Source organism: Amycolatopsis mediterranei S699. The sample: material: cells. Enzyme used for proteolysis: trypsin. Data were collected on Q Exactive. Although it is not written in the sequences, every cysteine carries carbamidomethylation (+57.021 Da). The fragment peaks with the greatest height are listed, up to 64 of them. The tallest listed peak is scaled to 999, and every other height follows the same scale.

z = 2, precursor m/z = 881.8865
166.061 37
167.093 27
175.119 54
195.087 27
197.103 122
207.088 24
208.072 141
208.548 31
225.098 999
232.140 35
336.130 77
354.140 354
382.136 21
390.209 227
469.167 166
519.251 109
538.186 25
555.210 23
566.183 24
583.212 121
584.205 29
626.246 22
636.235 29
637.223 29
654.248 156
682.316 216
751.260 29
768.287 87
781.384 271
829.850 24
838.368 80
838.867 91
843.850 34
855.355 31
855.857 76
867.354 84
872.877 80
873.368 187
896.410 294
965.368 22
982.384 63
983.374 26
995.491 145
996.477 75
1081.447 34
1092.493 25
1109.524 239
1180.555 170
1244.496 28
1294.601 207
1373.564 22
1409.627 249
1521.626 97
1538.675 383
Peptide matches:
* SHEDNANVDVYEGTGR | 0.99
Mods: none
Molecular formula: C71H107N23O30
Intensity explained: 86%
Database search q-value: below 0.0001
Protein's organism: Amycolatopsis mediterranei
Precursor neutral mass: 1761.758 Da
Stretches of unproven order: G13-T14
Peak labels: 175.119: y1, 197.103: a2, 207.088: b2-H2O, 225.098: b2, 232.140: y2, 336.130: b3-H2O, 354.140: b3, 382.136: int HED, 390.209: y4, 469.167: b4, 519.251: y5, 566.183: b5-NH3, 583.212: b5, 636.235: b6-H2O, 637.223: b6-NH3, 654.248: b6, 682.316: y6, 751.260: b7-NH3, 768.287: b7, 781.384: y7, 829.850: y15-NH3^2, 838.368: y15^2, 838.867: y15^2 iso1, 867.354: b8, 872.877: precursor-H2O^2, 873.368: precursor-NH3^2, 896.410: y8, 982.384: b9, 1081.447: b10, 1092.493: y10-NH3, 1109.524: y10, 1180.555: y11, 1294.601: y12, 1373.564: b12, 1409.627: y13, 1538.675: y14